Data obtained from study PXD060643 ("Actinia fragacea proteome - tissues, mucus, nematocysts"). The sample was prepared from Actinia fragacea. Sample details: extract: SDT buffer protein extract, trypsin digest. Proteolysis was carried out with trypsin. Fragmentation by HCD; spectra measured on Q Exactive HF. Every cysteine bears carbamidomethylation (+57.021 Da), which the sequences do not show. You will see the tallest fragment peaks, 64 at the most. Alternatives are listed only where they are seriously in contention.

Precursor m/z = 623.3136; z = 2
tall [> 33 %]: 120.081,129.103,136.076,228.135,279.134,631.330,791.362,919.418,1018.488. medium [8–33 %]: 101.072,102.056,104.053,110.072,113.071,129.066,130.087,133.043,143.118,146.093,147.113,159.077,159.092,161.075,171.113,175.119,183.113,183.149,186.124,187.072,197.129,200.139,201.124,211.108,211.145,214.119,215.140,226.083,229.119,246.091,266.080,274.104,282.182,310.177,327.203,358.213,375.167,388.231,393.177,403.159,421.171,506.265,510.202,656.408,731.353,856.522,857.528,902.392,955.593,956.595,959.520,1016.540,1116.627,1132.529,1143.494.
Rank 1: INVQCGWNVR
Match probability: 99%
Elemental formula: C53H84N18O15S; Mass error: +3.4 ppm; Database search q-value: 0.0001; Source protein: Tetraspanin (LOC116305016, A0A6P8IUG2); Residues: 189-198; Precursor neutral mass: 1244.613 Da; Peptide ends: one end was not made by the enzyme
Explained peaks:
imm Q	101.072
imm C(cam)	133.043
imm W	159.092
y1	175.119
a2	200.139
b2-NH3	211.108
b2	228.135
b3-NH3	310.177
b3	327.203
y3	388.231
y5	631.330
y6	791.362
y7-NH3	902.392
y7	919.418
y8	1018.488
y9	1132.529